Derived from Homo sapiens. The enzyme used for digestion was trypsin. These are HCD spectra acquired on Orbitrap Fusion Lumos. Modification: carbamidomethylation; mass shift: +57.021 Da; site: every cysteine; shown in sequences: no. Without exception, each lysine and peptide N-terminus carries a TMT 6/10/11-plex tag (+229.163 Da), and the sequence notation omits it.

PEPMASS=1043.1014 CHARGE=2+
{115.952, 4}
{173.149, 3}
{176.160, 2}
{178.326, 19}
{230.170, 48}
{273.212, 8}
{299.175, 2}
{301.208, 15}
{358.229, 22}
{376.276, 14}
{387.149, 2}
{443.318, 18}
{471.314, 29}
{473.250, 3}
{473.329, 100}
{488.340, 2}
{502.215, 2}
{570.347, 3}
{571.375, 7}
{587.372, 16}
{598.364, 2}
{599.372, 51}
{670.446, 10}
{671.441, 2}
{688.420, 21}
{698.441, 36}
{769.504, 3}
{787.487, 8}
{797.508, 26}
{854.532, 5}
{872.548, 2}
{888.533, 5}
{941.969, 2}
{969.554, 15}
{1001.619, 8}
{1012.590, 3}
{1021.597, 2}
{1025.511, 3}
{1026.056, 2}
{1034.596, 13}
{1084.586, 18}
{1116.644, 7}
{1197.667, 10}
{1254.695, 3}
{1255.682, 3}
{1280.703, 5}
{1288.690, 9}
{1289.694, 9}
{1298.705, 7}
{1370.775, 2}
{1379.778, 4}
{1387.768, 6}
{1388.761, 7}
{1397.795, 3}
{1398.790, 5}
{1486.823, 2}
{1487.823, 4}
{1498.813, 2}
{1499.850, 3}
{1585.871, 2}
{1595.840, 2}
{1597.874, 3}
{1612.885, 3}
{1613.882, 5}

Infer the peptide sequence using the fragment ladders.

The precursor's neutral mass is 2084.188 Da, given m/z 1043.1014 and charge 2+.

Series: y; read from: C-terminus; start: water plus a proton (19.018):
y1 376.276: +357.258 = K(+229.16)
y2 473.329: +97.053 = P
y3 587.372: +114.043 = N
y4 688.420: +101.048 = T
y5 787.487: +99.067 = V
y6 888.533: +101.046 = T
y7 1001.619: +113.086 = L/I
y8 1116.644: +115.025 = D
y10 1288.690: +172.046 = a gap, perhaps D + G
y11 1387.768: +99.078 = V
y12 1486.823: +99.055 = V
Taking the last y ion from MH+ leaves 598.37 = an unresolved gap

The b series goes from the N-terminus, and its starting value is a proton (1.007):
b1 301.208: +300.201 = A with the terminal +229.16
b2 358.229: +57.021 = G
b3 471.314: +113.085 = L/I
b4 599.372: +128.058 = Q
b5 698.441: +99.069 = V
b6 797.508: +99.067 = V
b7 854.532: +57.024 = G
b8 969.554: +115.022 = D
b9 1084.586: +115.032 = D
b10 1197.667: +113.081 = L/I
b11 1298.705: +101.038 = T

Peptide matched to the spectrum: AGIQVVGDDLTVTNPK, computed mass 2084.188 Da. The mass differences alone cannot distinguish L from I.

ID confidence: very strong, 99%
Peak annotations: 376.276 is y1, 473.329 is y2, 587.372 is y3, 688.420 is y4, 787.487 is y5, 888.533 is y6, 1001.619 is y7, 1116.644 is y8, 1288.690 is y10, 1387.768 is y11, 1486.823 is y12, 301.208 is b1, 358.229 is b2, 471.314 is b3, 599.372 is b4, 698.441 is b5, 797.508 is b6, 854.532 is b7, 969.554 is b8, 1084.586 is b9, 1197.667 is b10, 1298.705 is b11, 1397.795 is b12, 1612.885 is b14, 570.347 is y3-NH3, 1597.874 is y13-NH3, 1280.703 is b11-H2O, 1379.778 is b12-H2O, 1595.840 is b14-NH3, 273.212 is a1, 443.318 is a3, 571.375 is a4, 670.446 is a5, 1034.596 is parent-NH3^2+, 387.149 is VGDD internal, 230.170 is intact tag, 1289.694 is y10 M+1, 1388.761 is y11 M+1, 1487.823 is y12 M+1, 1613.882 is b14 M+1